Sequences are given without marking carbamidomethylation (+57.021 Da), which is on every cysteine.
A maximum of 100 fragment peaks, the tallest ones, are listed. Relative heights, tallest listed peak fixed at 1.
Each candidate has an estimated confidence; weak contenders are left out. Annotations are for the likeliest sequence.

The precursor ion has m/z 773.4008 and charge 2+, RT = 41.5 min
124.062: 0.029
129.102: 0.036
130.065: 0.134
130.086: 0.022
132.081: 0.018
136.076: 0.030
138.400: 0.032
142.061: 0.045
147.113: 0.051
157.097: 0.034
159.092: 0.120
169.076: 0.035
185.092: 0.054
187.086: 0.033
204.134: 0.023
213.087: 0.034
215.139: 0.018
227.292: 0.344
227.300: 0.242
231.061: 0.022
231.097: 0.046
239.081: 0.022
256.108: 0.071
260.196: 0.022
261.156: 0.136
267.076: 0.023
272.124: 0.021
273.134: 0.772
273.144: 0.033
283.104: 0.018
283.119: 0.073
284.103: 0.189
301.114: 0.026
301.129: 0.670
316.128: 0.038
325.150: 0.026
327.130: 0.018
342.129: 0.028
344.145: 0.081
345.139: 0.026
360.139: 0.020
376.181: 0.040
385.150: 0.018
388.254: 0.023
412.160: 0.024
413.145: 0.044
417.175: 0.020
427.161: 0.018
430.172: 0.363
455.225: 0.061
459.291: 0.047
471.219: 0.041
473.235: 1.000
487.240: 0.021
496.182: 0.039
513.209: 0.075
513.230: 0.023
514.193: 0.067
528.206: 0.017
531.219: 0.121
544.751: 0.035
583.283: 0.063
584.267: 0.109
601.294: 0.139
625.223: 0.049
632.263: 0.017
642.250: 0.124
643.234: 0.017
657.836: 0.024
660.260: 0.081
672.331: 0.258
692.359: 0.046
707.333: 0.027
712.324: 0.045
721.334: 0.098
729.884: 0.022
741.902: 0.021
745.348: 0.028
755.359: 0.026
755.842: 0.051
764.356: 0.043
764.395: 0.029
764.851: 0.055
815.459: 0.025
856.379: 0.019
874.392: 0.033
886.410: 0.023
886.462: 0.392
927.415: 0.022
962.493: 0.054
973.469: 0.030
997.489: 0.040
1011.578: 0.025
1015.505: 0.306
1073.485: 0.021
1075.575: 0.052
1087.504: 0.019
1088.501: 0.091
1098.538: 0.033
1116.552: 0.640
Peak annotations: 147.113 -> y1, 260.196 -> y2, 388.254 -> y3, 459.291 -> y4, 815.459 -> y7, 962.493 -> y8, 1075.575 -> y9, 729.884 -> y13++, 185.092 -> b2, 272.124 -> b3, 471.219 -> b5, 1087.504 -> b10, 129.102 -> y1-H2O, 130.086 -> y1-NH3, 473.235 -> y8-NH3++, 1011.578 -> y9-CH4SO, 325.150 -> b4-H2O, 157.097 -> a2, 764.395 -> parent-H2O++
Proposed peptide: SPSAQLM[+15.9949]EQVAQLK, 99%
Modified residues: oxidation on M7; Chemical formula: C65H112N18O23S; Theoretical neutral mass: 1544.7868 Da; Error: +0.1 ppm; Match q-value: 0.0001; Order not shown by the fragments: A4-Q5, E8-V10
Probable second peptide in the scan: NWETEITAQPDGGK, 2+, precursor 773.36. Ions: 204.134 -> y2, 261.156 -> y3, 301.129 -> b2, 376.181 -> y4, 430.172 -> b3, 531.219 -> b4, 601.294 -> y6, 660.260 -> b5, 672.331 -> y7, 874.392 -> b7, 886.462 -> y9, 1015.505 -> y10, 1073.485 -> b9, 1116.552 -> y11

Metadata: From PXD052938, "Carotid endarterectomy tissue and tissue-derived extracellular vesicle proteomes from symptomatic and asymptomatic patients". The sample was sourced from Homo sapiens. enzyme=trypsin. Instrument: Orbitrap Exploris 480, HCD.